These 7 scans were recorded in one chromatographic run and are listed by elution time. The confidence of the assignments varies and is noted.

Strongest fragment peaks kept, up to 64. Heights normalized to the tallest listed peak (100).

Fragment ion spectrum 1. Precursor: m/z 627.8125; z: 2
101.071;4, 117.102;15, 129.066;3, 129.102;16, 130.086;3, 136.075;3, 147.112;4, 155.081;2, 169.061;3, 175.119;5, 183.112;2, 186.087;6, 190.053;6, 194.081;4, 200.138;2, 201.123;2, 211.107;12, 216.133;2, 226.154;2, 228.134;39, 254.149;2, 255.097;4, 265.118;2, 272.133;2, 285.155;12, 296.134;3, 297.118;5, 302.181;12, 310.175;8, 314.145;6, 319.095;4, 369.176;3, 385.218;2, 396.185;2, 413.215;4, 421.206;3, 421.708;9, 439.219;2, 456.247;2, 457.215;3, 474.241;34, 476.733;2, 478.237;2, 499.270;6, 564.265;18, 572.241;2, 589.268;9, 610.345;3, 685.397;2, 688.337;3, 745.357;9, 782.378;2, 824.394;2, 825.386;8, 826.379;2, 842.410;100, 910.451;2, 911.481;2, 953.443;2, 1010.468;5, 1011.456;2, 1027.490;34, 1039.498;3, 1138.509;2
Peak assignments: 101.071 imm(Q); 155.081 int. PG; 175.119 y1; 186.087 int. QG; 200.138 a2; 211.107 b2-NH3; 228.134 b2; 254.149 int. PGV; 272.133 y2-NH3; 285.155 b3; 314.145 int. QGQ; 369.176 int. PGVN(+0.98); 385.218 a4; 396.185 b4-NH3; 413.215 b4; 421.708 y8++; 457.215 y4-NH3; 474.241 y4; 572.241 y5-NH3; 589.268 y5; 688.337 y6; 745.357 y7; 825.386 y8-NH3; 842.410 y8; 953.443 y9-NH3; 1010.468 y10-NH3; 1027.490 y10
Match: VQGQPGVN(+0.98)GQNR
Certainty: almost certain
Next best: -
Calculated mass: 1253.6113 Da; Precursor error: -0.6 ppm; Matched intensity: 67%; Bond coverage: 8 of 11; Taxon: Mytilus edulis

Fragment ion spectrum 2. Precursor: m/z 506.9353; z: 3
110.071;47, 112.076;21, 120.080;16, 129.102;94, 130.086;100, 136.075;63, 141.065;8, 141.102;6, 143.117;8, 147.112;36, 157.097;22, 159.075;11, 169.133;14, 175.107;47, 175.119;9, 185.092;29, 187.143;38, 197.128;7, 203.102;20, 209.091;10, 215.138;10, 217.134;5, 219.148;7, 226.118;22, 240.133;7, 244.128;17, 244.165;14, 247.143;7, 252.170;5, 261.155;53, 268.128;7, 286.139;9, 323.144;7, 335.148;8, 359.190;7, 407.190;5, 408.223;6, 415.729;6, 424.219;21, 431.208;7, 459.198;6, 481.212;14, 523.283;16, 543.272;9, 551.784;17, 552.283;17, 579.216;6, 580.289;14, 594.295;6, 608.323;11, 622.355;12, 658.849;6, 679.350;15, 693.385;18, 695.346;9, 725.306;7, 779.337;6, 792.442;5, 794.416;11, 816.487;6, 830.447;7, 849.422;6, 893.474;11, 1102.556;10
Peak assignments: 129.102 y1-H2O; 130.086 y1-NH3; 147.112 y1; 226.118 b2-H2O; 244.128 b2; 261.155 y3; 359.190 y7++; 415.729 y8++; 695.346 y14++; 830.447 y8
Match: KDTGTGQIVLEDGGK picked at isotope +1
Certainty: less likely
Next best: -

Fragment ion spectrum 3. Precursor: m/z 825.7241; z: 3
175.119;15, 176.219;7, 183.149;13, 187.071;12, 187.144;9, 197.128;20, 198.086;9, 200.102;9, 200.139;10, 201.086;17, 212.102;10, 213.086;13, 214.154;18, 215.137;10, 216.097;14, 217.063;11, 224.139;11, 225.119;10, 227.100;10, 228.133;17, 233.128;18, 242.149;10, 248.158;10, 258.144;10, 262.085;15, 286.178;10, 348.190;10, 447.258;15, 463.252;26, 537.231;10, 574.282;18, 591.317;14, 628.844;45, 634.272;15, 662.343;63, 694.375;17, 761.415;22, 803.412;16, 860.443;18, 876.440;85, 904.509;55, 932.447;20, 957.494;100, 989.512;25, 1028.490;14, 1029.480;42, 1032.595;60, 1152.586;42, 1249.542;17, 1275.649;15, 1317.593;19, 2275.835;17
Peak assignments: 187.144 a2; 197.128 b2-H2O; 215.137 b2; 248.158 y2; 463.252 y4; 574.282 y5-NH3; 591.317 y5; 662.343 y6; 761.415 y7; 876.440 y8; 932.447 b9; 989.512 y9; 1152.586 y10
Match: ITSNAM(+15.99)INAC(+57.02)TEYLDVAQSQTK picked at isotope +1
Certainty: highly likely
Next best: -
Calculated mass: 2473.1465 Da; Matched intensity: 33%; Bond coverage: 10 of 21; Taxon: Mytilus edulis

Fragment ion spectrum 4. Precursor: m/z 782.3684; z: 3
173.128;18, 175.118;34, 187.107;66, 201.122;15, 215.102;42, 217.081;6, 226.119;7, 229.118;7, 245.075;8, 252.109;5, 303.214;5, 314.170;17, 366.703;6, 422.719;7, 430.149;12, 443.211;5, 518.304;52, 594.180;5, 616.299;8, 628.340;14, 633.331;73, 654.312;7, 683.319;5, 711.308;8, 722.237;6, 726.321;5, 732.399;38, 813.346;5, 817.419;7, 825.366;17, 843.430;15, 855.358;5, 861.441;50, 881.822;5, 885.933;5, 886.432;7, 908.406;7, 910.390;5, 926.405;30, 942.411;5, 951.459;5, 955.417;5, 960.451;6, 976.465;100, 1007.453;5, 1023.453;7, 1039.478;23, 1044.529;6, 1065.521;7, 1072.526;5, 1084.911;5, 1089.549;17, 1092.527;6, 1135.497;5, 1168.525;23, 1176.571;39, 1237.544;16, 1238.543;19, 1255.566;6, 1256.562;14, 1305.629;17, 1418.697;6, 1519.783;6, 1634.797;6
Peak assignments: 173.128 int. SL-CO; 175.118 y1; 187.107 a2; 201.122 int. SL; 215.102 b2; 217.081 int. ES; 229.118 int. VE; 245.075 int. DE; 252.109 int. HN; 303.214 y2; 314.170 b3; 366.703 y6++; 422.719 y7-NH3++; 443.211 b4; 518.304 y4; 616.299 y5-NH3; 633.331 y5; 683.319 a6; 711.308 b6; 732.399 y6; 817.419 y14++; 825.366 b7; 843.430 y7-H2O; 861.441 y7; 885.933 y15++; 886.432 y15++ isotope; 908.406 b8-H2O; 926.405 b8; 951.459 y16++; 955.417 b17-H2O++; 976.465 y8; 1007.453 y17-NH3++; 1039.478 b9; 1065.521 y18++; 1072.526 y9-NH3; 1089.549 y9; 1168.525 b10; 1176.571 y10; 1237.544 b11-H2O; 1238.543 b11-NH3; 1255.566 b11; 1256.562 b11 isotope; 1305.629 y11; 1418.697 y12; 1519.783 y13
Match: DVVEMHNTLESLDEVDTNKR picked at isotope +1
Certainty: highly likely
Next best: -
Calculated mass: 2343.1013 Da; Matched intensity: 88%; Bond coverage: 17 of 19; Taxon: Mytilus edulis

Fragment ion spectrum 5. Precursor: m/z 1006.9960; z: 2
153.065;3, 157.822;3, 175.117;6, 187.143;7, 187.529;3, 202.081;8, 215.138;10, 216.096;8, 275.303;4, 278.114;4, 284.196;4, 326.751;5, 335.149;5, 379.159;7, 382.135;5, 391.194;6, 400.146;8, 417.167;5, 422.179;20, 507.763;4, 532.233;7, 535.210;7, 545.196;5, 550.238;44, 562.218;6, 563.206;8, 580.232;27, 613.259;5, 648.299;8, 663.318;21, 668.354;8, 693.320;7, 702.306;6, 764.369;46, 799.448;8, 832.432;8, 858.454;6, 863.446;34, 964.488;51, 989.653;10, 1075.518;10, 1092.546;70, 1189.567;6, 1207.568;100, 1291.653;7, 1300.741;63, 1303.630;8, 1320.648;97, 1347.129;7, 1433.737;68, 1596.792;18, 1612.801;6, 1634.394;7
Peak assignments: 175.117 y1; 202.081 b2; 216.096 int. NT; 278.114 int. NY; 379.159 int. TNY; 391.194 int. NYL; 400.146 b4-NH3; 417.167 b4; 562.218 b5-H2O; 563.206 b5-NH3; 580.232 b5; 663.318 y5; 693.320 b6; 764.369 y6; 863.446 y7; 964.488 y8; 1075.518 y9-NH3; 1092.546 y9; 1189.567 y10-H2O; 1207.568 y10; 1303.630 y11-NH3; 1320.648 y11; 1433.737 y12; 1596.792 y13
Match: SNTNYLLDQTVTVQSC(+71.04)R
Certainty: less likely
Next best: -

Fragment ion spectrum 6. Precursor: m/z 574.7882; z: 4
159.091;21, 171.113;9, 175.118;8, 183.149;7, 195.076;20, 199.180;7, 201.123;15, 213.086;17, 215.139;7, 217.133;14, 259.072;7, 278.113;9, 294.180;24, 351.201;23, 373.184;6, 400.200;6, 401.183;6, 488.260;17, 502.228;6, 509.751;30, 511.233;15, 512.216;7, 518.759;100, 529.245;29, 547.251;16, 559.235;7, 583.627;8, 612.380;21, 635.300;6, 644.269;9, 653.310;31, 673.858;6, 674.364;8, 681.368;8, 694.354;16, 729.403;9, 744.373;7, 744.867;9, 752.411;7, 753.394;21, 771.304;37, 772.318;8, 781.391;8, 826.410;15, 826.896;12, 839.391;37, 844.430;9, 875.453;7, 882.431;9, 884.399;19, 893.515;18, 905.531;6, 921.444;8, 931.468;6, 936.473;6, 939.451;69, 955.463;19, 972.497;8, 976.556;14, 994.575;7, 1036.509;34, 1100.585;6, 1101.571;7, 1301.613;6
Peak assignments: 259.072 b2-NH3; 294.180 y2; 351.201 y3; 373.184 int. PFQ; 488.260 y4; 502.228 int. PFQE; 529.245 b5-H2O; 547.251 b5; 583.627 y14+++; 653.310 b11-H2O++; 729.403 y6; 744.373 y12-NH3++; 826.410 y13++; 844.430 y7; 955.463 y8-NH3; 972.497 y8; 1100.585 y9
Match: QM(+15.99)GITPFQEFKQDLQHGFK picked at isotope +1
Certainty: almost certain
Next best: -
Calculated mass: 2294.1154 Da; Matched intensity: 25%; Bond coverage: 9 of 18; Taxon: Mytilus edulis

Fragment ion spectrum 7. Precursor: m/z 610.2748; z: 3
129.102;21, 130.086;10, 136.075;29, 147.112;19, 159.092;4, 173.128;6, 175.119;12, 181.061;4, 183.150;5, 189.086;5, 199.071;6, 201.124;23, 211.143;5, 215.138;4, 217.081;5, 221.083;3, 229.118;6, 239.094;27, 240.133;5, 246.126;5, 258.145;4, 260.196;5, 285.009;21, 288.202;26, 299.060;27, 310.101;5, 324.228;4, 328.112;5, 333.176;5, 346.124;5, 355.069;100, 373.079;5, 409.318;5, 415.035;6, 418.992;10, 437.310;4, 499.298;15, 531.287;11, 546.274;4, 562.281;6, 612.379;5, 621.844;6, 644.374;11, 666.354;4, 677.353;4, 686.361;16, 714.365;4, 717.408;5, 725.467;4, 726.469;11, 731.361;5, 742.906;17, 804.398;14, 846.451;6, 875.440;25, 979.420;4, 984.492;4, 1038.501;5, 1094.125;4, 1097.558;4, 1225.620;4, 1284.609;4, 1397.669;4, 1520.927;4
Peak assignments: 136.075 imm(Y); 175.119 y1; 189.086 a2; 199.071 b2-H2O; 217.081 b2; 288.202 y2; 328.112 b3-H2O; 346.124 b3; 531.287 y4; 644.374 y5; 804.398 y6; 875.440 y7; 1038.501 y8
Match: ESEESDIYAC(+57.02)IQDLR picked at isotope +1
Certainty: almost certain
Next best: -
Calculated mass: 1826.7993 Da; Matched intensity: 25%; Bond coverage: 9 of 14; Taxon: Mytilus edulis

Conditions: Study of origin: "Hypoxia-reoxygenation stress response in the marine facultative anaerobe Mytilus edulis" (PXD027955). The sample was sourced from Mytilus edulis. Digestion: trypsin. Instrument of acquisition: Q Exactive.